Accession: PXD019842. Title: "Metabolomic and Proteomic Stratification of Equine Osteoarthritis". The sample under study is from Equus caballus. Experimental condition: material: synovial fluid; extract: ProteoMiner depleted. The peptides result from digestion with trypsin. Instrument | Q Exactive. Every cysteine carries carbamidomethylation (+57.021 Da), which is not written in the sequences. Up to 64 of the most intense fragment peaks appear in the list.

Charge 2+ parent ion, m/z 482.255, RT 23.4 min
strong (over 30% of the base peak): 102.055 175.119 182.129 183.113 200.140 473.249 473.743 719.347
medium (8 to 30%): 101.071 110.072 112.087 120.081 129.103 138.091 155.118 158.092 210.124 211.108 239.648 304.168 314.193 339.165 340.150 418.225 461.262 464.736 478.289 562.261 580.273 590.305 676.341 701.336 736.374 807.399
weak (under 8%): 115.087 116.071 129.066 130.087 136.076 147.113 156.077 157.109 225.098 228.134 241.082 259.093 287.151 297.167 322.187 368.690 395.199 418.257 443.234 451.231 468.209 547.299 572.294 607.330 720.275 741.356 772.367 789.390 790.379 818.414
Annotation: y1 175.119 | y3 478.289 | y4 607.330 | y4++ 304.168 | y5 736.374 | y5++ 368.690 | y6++ 418.225 | b2 228.134 | b6 789.390 | b6++ 395.199 | y1-H2O 157.109 | y1-NH3 158.092 | y2-NH3 314.193 | y3-NH3 461.262 | y4-NH3 590.305 | y5-NH3 719.347 | y6-NH3 818.414 | b2-H2O 210.124 | b2-NH3 211.108 | b3-H2O 339.165 | b3-NH3 340.150 | b4-H2O 468.209 | b6-NH3 772.367 | a1 101.071 | a2 200.140 | precursor-H2O++ 473.249 | precursor-NH3++ 473.743 | internal-EE-H2O 241.082 | internal-EE 259.093 | internal-EEFR 562.261 | imm E 102.055 | imm R-NH3 112.087 | imm F 120.081
Assignment: QVEEFRR, almost certain
Modifications: none
Theoretical neutral mass: 962.4934 Da
Share of listed intensity explained: 63%
Protein match: Apolipoprotein A-IV (APOA4, F6RZ27)
Protein's organism: Equus caballus
Order not shown by the fragments: F5-R6